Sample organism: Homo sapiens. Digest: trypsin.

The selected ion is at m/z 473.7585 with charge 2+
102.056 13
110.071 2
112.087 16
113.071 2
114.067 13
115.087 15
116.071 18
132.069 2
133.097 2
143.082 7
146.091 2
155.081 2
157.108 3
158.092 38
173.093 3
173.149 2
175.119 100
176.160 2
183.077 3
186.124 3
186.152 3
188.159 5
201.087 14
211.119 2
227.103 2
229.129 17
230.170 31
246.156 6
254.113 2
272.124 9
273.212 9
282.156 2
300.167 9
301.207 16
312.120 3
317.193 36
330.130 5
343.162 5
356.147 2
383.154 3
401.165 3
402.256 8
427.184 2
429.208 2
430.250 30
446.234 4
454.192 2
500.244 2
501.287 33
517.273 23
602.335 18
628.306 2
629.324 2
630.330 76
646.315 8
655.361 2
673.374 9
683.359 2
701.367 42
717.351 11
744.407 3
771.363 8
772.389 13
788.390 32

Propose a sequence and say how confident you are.
[TMT6plex]-AEAEAAR
P(correct): 0.90
Alternative assignments: n/a

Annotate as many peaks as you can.
102.056 is immonium E, 112.087 is immonium R-NH3, 115.087 is int(AA-CO), 143.082 is int(AA), 157.108 is y1-H2O, 158.092 is y1-NH3, 173.093 is int(EA-CO), 175.119 is y1, 183.077 is int(EA-H2O), 201.087 is int(EA), 229.129 is y2-NH3, 230.170 is cleaved tag, 246.156 is y2, 254.113 is int(AEA-H2O), 272.124 is int(AEA), 273.212 is a1, 300.167 is y3-NH3, 301.207 is b1, 312.120 is int(EAE-H2O), 317.193 is y3, 330.130 is int(EAE), 343.162 is int(AEAA), 401.165 is int(EAEA), 402.256 is a2, 429.208 is y4-NH3, 430.250 is b2, 446.234 is y4, 500.244 is y5-NH3, 501.287 is b3, 517.273 is y5, 602.335 is a4, 628.306 is y6-H2O, 630.330 is b4, 646.315 is y6, 673.374 is a5, 683.359 is b5-H2O, 701.367 is b5

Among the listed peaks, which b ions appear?
b1, b2, b3, b4 and b5.

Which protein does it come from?
Plectin (PLEC, Q15149), residues 1660 to 1666.